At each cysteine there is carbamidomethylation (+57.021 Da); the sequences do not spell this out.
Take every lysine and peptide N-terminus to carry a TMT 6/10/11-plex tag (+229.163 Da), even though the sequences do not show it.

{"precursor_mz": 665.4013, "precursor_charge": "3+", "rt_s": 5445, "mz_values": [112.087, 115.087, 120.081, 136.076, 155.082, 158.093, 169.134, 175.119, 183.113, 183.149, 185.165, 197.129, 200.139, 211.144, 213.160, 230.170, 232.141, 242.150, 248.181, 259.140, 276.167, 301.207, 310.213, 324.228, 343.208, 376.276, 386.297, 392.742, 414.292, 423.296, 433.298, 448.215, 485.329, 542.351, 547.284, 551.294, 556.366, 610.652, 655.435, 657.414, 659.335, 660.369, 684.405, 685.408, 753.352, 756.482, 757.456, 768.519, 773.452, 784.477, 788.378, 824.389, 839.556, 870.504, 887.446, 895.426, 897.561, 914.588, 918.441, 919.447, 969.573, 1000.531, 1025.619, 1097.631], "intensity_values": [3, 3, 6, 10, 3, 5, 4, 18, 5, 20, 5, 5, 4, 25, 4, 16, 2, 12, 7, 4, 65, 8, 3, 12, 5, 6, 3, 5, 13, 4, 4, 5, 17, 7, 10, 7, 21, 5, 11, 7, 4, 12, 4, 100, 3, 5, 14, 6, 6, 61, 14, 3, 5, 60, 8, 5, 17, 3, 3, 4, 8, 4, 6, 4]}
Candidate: AIAAEVLQVPLIVGDTR (high)
Modifications: only the fixed ones
Elemental formula: C87[13C]4H157N22[15N]O26
Theoretical neutral mass: 1993.1775 Da
Share of listed intensity explained: 77%
Source protein: UDP-glucose 4-epimerase (Synpcc7942_0320, Q31RG7)
Species: Synechococcus elongatus
Neutral mass: 1993.182 Da
Stretches of unproven order: G14-D15
Peak labels:
ion	m/z
R-NH3 immonium	112.087
y_1-NH3	158.093
internal VP-CO	169.134
y_1	175.119
internal PL-CO	183.149
internal VL-CO	185.165
internal VP	197.129
internal PL	211.144
internal VL	213.160
whole tag	230.170
internal LQ	242.150
y_2-NH3	259.140
y_2	276.167
b_1	301.207
internal VPL	310.213
internal PLI	324.228
a_2	386.297
b_2	414.292
internal VPLI	423.296
y_4	448.215
b_3	485.329
y_5	547.284
b_4	556.366
a_5	657.414
y_6	660.369
b_5	685.408
a_6	756.482
y_7	773.452
b_6	784.477
y_8	870.504
b_7	897.561
y_9	969.573
b_8	1025.619
y_10	1097.631
Likely co-fragmented peptide: DWQEVLVAASDGTFAR (3+, m/z 665.34): y_5 551.294, b_3 659.335, y_7 753.352, b_4 788.378, y_8 824.389, b_5 887.446, y_9 895.426, b_6 1000.531

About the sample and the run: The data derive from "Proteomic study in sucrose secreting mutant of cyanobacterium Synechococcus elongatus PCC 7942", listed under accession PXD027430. Biological source: Synechococcus elongatus PCC 7942 = FACHB-805. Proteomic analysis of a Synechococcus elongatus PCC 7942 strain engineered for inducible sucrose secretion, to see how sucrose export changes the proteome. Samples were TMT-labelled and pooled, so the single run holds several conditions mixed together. Experimental condition: strain: PCC 7942. enzyme=trypsin. For these measurements the instrument was Q Exactive HF.